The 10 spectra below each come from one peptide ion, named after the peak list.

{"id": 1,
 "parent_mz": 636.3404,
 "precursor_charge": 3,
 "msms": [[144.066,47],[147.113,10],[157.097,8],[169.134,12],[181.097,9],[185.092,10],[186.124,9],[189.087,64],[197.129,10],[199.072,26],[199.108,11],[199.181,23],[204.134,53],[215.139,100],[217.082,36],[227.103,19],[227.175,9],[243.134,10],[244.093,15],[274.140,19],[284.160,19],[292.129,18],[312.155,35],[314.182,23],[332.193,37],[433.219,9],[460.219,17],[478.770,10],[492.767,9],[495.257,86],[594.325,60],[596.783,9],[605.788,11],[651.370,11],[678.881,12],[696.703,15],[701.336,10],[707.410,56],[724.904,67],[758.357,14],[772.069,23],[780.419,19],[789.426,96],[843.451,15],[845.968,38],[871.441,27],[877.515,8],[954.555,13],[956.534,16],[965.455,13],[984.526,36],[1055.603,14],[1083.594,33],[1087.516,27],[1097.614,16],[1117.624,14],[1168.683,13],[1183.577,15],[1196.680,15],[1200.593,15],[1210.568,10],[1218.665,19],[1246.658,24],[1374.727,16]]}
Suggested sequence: DTIEFRGPNGLLVYQGK (near certain)
Calculated mass: 1905.9949 Da
Share of listed intensity explained: 62%
Protein's organism: Mus musculus
Peaks accounted for:
ion	m/z
int(TI)	215.139
y14^2+	789.426
y4	495.257
y13^2+	724.904
a2	189.087
y5	594.325
y6	707.410
y2	204.134
y15^2+	845.968
y3	332.193
b2	217.082
b3-18	312.155
b10	1087.516
b2-18	199.072
y3-18	314.182
int(LL-28)	199.181
y14-18^2+	780.419
int(YQ)	292.129
b11-17	1183.577
b11	1200.593
y12^2+	651.370
y1	147.113
int(IE)	243.134
int(TI-18)	197.129
int(EFR)	433.219
int(LL)	227.175
y2-18	186.124
y8	877.515

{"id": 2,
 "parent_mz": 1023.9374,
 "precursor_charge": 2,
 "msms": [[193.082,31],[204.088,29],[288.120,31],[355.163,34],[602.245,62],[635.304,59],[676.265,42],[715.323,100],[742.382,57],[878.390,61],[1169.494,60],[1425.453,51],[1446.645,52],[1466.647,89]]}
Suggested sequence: NEKDDLYKDSSGNTSAESS (very likely)
Calculated mass: 2045.8662 Da
Share of listed intensity explained: 62%
Peaks accounted for:
ion	m/z
b6	715.323
b13	1466.647
b5	602.245
b7	878.390
y12	1169.494
b3-17	355.163
y2	193.082
int(SAE)	288.120

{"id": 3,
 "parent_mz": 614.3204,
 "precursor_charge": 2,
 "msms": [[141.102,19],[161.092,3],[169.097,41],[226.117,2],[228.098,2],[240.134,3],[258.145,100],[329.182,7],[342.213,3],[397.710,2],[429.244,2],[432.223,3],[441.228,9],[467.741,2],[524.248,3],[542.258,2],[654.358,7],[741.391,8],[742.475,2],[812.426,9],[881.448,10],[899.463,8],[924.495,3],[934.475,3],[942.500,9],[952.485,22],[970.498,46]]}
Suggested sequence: KAAASGPASASAPAA (near certain)
Calculated mass: 1226.6255 Da
Share of listed intensity explained: 94%
Protein's organism: Mus musculus
Peaks accounted for:
ion	m/z
y3	258.145
b12	970.498
int(PA)	169.097
b12-18	952.485
int(PA-28)	141.102
b11-18	881.448
a12	942.500
b11-18^2+	441.228
b10	812.426
b11	899.463
b9	741.391
y4	329.182
b8	654.358
y3-18	240.134
b4	342.213
y2	161.092
b5	429.244
b10-18^2+	397.710
int(GPA)	226.117

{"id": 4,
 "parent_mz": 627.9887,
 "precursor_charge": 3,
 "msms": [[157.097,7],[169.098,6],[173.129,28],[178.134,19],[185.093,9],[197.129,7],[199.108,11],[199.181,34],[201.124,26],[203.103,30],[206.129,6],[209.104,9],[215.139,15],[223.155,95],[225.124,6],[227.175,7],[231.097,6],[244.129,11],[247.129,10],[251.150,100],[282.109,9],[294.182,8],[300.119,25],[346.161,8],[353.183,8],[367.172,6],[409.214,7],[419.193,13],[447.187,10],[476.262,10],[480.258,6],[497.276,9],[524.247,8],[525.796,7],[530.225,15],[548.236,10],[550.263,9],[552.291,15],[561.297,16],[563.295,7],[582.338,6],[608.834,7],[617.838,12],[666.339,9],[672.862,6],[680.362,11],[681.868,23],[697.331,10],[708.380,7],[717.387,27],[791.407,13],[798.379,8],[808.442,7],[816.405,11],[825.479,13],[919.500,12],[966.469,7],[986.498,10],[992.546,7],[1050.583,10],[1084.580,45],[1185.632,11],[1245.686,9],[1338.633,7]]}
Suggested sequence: HLPSDFTPAVHASLDKF (near certain)
Calculated mass: 1880.9421 Da
Share of listed intensity explained: 41%
Protein's organism: Bos taurus
Peaks accounted for:
ion	m/z
b2	251.150
a2	223.155
y10	1084.580
int(PSD)	300.119
y6	680.362
y11	1185.632
y15^2+	816.405
b6	697.331
int(PSDF)	447.187
int(PAVHA)	476.262
int(PSDFT)	548.236
int(PSD-18)	282.109
b5	550.263
b7	798.379
y2	294.182
int(PAVHAS)	563.295
b9	966.469

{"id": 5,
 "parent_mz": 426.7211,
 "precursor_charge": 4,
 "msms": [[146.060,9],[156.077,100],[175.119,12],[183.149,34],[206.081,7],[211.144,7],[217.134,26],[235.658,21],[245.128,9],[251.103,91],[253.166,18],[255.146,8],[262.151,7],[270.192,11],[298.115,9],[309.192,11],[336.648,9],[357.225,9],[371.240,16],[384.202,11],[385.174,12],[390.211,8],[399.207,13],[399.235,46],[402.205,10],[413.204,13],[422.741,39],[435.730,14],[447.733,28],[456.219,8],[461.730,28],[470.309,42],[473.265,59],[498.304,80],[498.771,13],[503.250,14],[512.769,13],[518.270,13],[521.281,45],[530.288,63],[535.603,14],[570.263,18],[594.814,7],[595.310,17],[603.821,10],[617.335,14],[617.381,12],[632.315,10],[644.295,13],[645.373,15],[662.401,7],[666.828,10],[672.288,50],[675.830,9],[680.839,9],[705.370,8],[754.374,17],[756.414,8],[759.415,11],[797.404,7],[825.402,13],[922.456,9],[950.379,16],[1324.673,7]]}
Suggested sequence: VPFETRGPHINNSVH (very likely)
Calculated mass: 1702.8540 Da
Share of listed intensity explained: 14%
Protein's organism: Mus musculus
Peaks accounted for:
ion	m/z
y1	156.077
y5	570.263
y13^2+	754.374
y14^3+	535.603
y13^3+	503.250
y12^2+	680.839
y2	255.146
y4	456.219

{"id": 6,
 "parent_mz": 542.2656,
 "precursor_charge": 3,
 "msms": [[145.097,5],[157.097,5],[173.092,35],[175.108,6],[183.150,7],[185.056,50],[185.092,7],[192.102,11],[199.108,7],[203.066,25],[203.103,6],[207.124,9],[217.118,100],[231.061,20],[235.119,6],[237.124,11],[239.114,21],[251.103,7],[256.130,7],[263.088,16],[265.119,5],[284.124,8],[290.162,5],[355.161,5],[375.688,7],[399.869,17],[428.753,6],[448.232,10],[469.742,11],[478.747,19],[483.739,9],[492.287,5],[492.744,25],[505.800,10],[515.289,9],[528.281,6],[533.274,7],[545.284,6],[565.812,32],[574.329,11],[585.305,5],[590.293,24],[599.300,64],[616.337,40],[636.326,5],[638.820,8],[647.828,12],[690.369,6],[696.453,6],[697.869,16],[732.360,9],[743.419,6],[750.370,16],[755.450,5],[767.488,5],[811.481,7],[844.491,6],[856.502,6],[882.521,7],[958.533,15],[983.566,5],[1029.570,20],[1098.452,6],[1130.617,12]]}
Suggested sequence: DDYTTANARKLIDE (near certain)
Calculated mass: 1623.7740 Da
Share of listed intensity explained: 24%
Protein's organism: Mus musculus
Peaks accounted for:
ion	m/z
y11^2+	616.337
y10^2+	565.812
a2	203.066
b2	231.061
y9	1029.570
y2	263.088
y12^2+	697.869
y8	958.533
y10	1130.617
y9^2+	515.289
y7	844.491

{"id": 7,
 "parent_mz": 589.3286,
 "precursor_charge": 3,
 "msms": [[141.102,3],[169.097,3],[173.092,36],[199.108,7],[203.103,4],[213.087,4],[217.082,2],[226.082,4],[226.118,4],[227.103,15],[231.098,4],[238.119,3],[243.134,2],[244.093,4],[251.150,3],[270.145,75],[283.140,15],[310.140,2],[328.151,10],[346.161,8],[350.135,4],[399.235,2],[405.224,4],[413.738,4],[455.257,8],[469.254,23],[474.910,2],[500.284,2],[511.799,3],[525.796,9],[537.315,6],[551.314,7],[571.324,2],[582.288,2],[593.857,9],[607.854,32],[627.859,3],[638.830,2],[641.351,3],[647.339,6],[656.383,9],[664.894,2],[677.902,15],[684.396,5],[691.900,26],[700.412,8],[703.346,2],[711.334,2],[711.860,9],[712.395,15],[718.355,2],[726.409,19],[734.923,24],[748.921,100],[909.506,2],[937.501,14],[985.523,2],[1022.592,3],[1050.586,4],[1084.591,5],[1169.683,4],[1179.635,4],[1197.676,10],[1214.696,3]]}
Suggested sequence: LERAFRGATVLPANPPG (near certain)
Calculated mass: 1764.9635 Da
Share of listed intensity explained: 52%
Protein's organism: Mus musculus
Peaks accounted for:
ion	m/z
b14^2+	748.921
y3	270.145
y2	173.092
b11^2+	607.854
b13^2+	691.900
int(PAN)	283.140
b11-17	1197.676
b12^2+	656.383
b10^2+	551.314
b10-17	1084.591
int(PA)	169.097
b11	1214.696
int(PA-28)	141.102
b9-17	985.523
b3	399.235
b2	243.134

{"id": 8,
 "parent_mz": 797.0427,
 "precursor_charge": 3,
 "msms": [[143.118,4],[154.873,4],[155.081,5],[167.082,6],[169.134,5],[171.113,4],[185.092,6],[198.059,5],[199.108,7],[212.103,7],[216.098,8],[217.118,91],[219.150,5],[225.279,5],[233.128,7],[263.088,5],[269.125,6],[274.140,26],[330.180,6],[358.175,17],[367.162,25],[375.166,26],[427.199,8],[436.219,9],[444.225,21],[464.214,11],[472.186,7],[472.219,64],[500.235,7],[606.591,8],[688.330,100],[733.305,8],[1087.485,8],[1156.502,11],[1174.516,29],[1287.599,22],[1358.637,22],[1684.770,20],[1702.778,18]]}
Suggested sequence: [Gln->pyro-Glu]-QPTGPPPYHESLAGASQPPYNPT (very likely)
Calculated mass: 2388.1022 Da
Share of listed intensity explained: 74%
Protein's organism: Mus musculus
Peaks accounted for:
ion	m/z
y6	688.330
y2	217.118
int(PPYN)	472.219
b11	1174.516
int(PYN)	375.166
b4	367.162
b13	1358.637
b12	1287.599
b17-17	1684.770
int(PPY)	358.175
b11-18	1156.502
b5	464.214
a5	436.219
int(SQ)	216.098
b10	1087.485
y2-18	199.108
int(NP)	212.103
int(GP)	155.081

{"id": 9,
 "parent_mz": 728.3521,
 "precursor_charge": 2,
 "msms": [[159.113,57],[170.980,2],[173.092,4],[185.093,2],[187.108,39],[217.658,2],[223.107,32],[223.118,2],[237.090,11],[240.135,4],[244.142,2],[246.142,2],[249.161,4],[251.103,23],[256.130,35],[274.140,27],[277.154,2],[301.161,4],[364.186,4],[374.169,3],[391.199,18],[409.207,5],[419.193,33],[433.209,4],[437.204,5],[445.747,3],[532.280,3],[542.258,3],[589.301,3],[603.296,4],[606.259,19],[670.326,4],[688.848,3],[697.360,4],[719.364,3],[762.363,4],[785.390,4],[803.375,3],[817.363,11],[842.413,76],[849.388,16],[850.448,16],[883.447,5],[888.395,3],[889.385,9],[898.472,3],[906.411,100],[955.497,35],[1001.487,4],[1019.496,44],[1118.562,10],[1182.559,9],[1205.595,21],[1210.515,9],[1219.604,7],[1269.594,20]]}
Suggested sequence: SVSYIGSRPASNM[Oxidation]A (near certain)
Calculated mass: 1454.6824 Da
Share of listed intensity explained: 88%
Protein's organism: Bos taurus
Peaks accounted for:
ion	m/z
y9	906.411
y9-64	842.413
a2	159.113
y10	1019.496
b2	187.108
b3-18	256.130
y10-64	955.497
b4-18	419.193
int(SY-28)	223.107
b3	274.140
int(SY)	251.103
y12-64	1205.595
y12	1269.594
y6	606.259
b8	850.448
y8	849.388
y2	237.090
y11-64	1118.562
y9-17	889.385
y11	1182.559
b12	1219.604
a4	409.207
b4	437.204
y8-64	785.390
y2-64	173.092
int(GSR)	301.161
y7	762.363
int(YI-28)	249.161
int(SYI)	364.186
y9-18	888.395
y6-64	542.258
y4-64	374.169
b5-18	532.280
b6-18	589.301
int(YI)	277.154
a3	246.142
int(SR)	244.142

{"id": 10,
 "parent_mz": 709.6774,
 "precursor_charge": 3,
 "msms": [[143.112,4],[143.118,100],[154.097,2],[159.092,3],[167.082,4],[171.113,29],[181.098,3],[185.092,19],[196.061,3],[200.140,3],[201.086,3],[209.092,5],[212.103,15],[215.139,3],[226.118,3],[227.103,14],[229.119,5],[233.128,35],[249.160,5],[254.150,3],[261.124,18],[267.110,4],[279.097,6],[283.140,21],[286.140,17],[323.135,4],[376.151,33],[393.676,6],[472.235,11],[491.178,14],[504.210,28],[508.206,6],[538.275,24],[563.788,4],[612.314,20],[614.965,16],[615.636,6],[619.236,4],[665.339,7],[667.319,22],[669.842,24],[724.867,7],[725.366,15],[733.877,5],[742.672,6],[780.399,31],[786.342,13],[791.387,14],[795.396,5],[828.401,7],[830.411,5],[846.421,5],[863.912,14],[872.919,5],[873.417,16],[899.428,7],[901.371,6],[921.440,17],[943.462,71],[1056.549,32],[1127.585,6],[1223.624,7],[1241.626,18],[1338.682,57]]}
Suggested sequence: GIDPYDQPNAIYIERHEP (near certain)
Calculated mass: 2126.0069 Da
Share of listed intensity explained: 76%
Protein's organism: Mus musculus
Peaks accounted for:
ion	m/z
a2	143.118
y7	943.462
y11	1338.682
int(DPY)	376.151
y8	1056.549
y6	780.399
b2	171.113
int(PYDQ)	504.210
y11^2+	669.842
y4	538.275
y5	667.319
int(PNA)	283.140
y10-18^2+	612.314
y4-17^2+	261.124
y10	1241.626
y15^2+	921.440
b3	286.140
y12-17^2+	725.366
int(PN)	212.103
y2-18	227.103
int(DPYD)	491.178
y14-18^2+	863.912
y13^2+	791.387
y7^2+	472.235
y10-18	1223.624
y12-18^2+	724.867
y9	1127.585
int(YD)	279.097
y14^2+	872.919
y12^2+	733.877
int(ID)	229.119
int(HE)	267.110
int(QP)	226.118

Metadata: Digestion: none; peptides measured without protease treatment. Tandem mass spectra were obtained on Q Exactive.